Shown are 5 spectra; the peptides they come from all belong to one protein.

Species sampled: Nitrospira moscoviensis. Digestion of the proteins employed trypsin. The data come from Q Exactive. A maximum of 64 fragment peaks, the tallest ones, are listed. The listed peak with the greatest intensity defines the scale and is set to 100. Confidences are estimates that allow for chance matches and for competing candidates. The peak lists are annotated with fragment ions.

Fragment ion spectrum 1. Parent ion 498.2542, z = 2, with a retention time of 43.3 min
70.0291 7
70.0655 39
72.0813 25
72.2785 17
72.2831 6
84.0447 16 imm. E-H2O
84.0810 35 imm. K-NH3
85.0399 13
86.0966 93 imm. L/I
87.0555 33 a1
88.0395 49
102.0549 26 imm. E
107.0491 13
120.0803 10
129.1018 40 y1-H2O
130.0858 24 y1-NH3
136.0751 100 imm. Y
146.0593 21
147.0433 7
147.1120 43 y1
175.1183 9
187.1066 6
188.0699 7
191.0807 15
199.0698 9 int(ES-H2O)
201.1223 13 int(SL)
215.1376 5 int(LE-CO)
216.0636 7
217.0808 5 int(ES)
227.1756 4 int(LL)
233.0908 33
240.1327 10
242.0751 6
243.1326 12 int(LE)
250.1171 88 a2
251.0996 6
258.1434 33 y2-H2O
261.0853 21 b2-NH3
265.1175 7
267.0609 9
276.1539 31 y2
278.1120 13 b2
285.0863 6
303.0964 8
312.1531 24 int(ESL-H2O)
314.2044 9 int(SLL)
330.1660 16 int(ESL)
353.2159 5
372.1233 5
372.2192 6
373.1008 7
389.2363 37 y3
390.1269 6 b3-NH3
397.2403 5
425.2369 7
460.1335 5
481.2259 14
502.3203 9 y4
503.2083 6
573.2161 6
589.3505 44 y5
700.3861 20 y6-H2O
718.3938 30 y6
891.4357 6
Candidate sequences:
* NYESLLEK | secure

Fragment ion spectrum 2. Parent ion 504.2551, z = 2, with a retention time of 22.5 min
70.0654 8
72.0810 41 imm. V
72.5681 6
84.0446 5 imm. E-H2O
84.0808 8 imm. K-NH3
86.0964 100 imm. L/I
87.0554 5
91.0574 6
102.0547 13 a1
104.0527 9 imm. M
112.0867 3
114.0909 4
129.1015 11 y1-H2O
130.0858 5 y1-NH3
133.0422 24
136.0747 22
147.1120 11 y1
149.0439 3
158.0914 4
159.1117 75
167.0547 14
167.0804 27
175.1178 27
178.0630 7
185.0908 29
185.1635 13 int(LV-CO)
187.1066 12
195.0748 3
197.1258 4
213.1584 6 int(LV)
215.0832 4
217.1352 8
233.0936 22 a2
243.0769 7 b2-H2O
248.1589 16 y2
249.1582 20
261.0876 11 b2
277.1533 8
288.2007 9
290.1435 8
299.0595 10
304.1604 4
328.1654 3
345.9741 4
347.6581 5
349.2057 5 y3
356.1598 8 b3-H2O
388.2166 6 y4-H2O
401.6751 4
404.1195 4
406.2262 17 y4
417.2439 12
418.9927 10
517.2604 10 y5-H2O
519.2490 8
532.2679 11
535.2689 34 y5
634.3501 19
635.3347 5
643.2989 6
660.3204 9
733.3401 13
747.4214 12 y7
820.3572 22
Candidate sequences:
* EMLVEGTTK | secure

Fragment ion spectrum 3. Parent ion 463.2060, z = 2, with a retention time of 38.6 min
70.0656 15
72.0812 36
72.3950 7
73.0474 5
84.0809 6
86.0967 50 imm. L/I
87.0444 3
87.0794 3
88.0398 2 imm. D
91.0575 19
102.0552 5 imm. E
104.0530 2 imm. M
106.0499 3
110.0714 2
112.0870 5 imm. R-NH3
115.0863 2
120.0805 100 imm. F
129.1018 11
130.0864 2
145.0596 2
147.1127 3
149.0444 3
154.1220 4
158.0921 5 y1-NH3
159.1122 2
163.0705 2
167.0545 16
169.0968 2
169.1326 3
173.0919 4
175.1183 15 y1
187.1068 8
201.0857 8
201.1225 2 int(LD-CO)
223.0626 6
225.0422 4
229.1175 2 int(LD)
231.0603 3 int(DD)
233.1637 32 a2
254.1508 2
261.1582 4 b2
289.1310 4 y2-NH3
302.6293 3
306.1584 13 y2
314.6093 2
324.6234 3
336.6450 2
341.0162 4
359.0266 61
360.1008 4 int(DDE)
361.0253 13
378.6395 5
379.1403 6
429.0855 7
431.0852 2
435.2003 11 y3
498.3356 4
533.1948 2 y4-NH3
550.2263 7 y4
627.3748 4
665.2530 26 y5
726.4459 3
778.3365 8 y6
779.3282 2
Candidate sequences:
* FLDDEMR | secure

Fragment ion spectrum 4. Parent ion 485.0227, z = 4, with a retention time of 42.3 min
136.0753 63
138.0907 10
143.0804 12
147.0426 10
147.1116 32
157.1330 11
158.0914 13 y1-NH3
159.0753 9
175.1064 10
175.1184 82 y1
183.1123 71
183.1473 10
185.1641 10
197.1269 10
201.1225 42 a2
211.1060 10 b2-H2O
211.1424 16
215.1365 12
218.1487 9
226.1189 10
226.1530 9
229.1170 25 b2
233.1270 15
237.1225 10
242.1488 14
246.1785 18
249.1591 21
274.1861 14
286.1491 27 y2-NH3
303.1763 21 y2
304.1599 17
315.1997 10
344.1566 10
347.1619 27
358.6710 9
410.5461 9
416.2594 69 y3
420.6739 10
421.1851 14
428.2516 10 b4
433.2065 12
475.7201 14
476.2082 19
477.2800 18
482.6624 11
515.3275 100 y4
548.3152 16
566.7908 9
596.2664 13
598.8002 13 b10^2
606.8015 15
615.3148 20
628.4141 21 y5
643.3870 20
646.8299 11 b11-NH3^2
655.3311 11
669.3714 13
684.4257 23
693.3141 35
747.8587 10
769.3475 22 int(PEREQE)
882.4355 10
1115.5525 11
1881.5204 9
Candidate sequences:
* VEKAPEREQELLVLQR | secure

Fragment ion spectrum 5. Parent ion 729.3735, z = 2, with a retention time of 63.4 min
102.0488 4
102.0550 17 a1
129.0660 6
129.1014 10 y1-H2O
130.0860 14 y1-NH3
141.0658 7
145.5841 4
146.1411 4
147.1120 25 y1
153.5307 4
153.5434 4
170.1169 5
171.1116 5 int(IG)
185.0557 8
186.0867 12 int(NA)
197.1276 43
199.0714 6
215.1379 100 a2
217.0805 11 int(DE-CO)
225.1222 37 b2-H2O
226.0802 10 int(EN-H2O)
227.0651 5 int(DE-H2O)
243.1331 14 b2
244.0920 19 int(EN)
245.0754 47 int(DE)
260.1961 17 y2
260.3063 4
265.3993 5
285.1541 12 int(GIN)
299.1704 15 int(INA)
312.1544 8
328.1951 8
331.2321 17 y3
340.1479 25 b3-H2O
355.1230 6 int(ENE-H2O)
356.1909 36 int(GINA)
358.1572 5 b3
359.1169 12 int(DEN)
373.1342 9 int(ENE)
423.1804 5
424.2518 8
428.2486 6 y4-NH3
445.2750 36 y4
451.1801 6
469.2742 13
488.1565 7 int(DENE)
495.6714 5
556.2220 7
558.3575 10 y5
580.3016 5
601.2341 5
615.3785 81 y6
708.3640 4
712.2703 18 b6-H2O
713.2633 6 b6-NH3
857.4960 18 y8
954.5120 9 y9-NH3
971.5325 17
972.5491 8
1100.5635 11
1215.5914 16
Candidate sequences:
* ELDENEIGINALK | secure

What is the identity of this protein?
non-specific protein-tyrosine kinase (NITMOv2_3413, A0A0K2GFR4).

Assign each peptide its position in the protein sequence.
EMLVEGTTK (165-173), FLDDEMR (174-180), ELDENEIGINALK (367-379), VEKAPEREQELLVLQR (396-411), NYESLLEK (419-426).

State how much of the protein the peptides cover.
The sequence coverage is 53 of 802 residues, equal to 7%.